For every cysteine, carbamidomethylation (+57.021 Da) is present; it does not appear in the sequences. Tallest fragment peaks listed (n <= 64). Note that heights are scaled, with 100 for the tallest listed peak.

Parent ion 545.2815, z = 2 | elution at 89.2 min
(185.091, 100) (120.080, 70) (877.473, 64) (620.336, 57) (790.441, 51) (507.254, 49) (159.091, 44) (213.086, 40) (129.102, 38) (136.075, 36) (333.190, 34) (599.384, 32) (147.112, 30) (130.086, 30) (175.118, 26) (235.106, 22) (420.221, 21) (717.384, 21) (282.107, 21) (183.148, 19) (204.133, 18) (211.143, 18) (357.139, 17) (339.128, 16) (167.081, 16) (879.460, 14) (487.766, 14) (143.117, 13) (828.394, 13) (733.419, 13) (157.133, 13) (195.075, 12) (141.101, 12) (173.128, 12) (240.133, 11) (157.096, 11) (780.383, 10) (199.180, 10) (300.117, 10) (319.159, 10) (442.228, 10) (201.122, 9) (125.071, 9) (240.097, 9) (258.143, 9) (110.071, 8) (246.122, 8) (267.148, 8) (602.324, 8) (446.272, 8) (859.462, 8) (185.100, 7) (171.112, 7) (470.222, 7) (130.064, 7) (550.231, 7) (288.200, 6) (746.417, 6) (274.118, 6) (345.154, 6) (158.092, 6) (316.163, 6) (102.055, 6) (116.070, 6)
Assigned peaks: 129.102 y(1)-H2O; 130.086 y(1)-NH3; 143.117 int(GI-CO); 147.112 y(1); 159.091 imm(W); 171.112 int(GI); 173.128 int(LS-CO); 185.091 a(2); 195.075 b(2)-H2O; 201.122 int(LS); 213.086 b(2); 240.133 int(SGI-H2O); 246.122 int(SW-CO); 258.143 int(SGI); 274.118 int(SW); 282.107 b(3)-H2O; 300.117 b(3); 316.163 y(2)-NH3; 333.190 y(2); 339.128 b(4)-H2O; 357.139 b(4); 420.221 y(3); 442.228 a(5); 470.222 b(5); 487.766 y(9)++; 507.254 y(4); 602.324 y(5)-H2O; 620.336 y(5); 733.419 y(6); 790.441 y(7); 859.462 y(8)-H2O; 877.473 y(8)
Possible identities:
1. DPSGILSSWK (confidence 99%)
Elemental formula: C49H76N12O16
Precursor mass error: -1.6 ppm
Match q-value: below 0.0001

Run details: The study asks how loss of mitochondrial tRNA and ribosomal protein genes has reshaped the mitochondrial translation machinery, by comparing proteomes of purified mitochondria, purified chloroplasts and total leaf tissue across flowering plants with different mitochondrial gene content. Two biological replicates were taken per species and sample type. This subset holds the Arabidopsis thaliana purified chloroplast replicates. The sample: organism: Arabidopsis thaliana; strain: Col-0; material: purified chloroplasts from rosette leaves; time: about 9 weeks after sowing; medium: potting mix, short day (10 h light); extract: PreOmics iST lysis, S-trap tryptic digest. Digestion protease: trypsin. Fragmentation: HCD; instrument: Q Exactive HF.